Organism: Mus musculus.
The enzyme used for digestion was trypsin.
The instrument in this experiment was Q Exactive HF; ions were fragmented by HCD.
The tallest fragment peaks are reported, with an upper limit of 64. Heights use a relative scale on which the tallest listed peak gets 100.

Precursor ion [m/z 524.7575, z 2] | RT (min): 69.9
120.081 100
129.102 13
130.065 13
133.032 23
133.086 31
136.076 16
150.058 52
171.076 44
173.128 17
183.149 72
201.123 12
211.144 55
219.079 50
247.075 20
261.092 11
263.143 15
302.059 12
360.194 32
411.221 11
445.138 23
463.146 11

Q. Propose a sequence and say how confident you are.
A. DMESLLPLM, 0.99

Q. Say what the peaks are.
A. y1 150.06, a2 219.08, b2 247.08, y2 263.14, y3 360.19, b4-H2O 445.14, b4 463.15

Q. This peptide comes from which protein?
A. PAT complex subunit CCDC47 (Ccdc47, Q9D024), residues 375 to 383.